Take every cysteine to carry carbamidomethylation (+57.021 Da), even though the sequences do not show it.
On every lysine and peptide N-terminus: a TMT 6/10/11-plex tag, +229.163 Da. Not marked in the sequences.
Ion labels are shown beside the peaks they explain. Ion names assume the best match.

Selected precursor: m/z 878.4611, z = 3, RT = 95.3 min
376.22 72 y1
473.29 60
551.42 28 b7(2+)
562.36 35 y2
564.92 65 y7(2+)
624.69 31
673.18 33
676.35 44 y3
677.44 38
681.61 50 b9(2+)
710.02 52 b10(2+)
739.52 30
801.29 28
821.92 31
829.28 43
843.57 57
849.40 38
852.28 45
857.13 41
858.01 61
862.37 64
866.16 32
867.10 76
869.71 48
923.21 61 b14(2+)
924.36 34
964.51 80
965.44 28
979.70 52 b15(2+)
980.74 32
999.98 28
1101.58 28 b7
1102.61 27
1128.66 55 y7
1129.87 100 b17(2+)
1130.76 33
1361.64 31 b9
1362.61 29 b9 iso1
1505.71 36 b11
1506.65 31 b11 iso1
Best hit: DPQNCQEFLGSPELINWK (fairly high)
Mods: only the fixed ones | Cleavages seen: 8 of 17 | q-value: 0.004 | Neutral mass: 2632.361 Da

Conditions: The sample was obtained from Homo sapiens. Experimental condition: material: formalin-fixed paraffin-embedded tumour tissue; clinical group: soft tissue sarcoma; mixed: 10 sarcoma patient samples plus pooled reference; fraction: high-pH fraction 04. Proteolytic enzyme: trypsin. Note that the data were acquired on Orbitrap Fusion Lumos with CID fragmentation. Fragment tolerance: 0.5 m/z.